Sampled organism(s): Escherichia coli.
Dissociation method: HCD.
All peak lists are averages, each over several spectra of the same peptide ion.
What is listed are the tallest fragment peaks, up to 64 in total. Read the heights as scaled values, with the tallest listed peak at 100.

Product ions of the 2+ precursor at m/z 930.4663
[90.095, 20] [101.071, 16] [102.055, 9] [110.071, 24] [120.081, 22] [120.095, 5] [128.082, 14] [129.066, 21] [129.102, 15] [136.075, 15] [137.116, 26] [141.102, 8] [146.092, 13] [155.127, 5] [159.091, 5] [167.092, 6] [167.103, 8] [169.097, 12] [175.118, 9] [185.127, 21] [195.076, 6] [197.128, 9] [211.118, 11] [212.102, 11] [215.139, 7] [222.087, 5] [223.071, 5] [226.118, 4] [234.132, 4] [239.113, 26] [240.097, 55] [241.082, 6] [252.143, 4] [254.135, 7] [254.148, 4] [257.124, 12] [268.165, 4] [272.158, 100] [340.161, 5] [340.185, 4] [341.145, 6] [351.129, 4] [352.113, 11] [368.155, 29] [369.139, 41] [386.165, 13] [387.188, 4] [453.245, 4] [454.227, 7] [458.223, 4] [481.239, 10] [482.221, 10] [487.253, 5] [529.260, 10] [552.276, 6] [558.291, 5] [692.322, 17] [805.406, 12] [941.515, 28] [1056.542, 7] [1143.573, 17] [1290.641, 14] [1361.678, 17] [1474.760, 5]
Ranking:
  QQEIAFSDK(+8)LYAADSR(+10) (99%)
Calculated monoisotopic mass: 1858.9180 Da
Matched intensity: 62%
Fragment ions:
101.071,a1
102.055,E immonium
120.081,F immonium
136.075,Y immonium
185.127,y1
239.113,b2-H2O
240.097,b2-NH3
252.143,int(DK(+8))
254.148,y2-H2O
257.124,b2
272.158,y2
368.155,b3-H2O
369.139,b3-NH3
386.165,b3
387.188,y3
458.223,y4
481.239,b4-H2O
482.221,b4-NH3
529.260,y5
552.276,b5-H2O
692.322,y6
805.406,y7
941.515,y8
1056.542,y9
1143.573,y10
1290.641,y11
1361.678,y12
1474.760,y13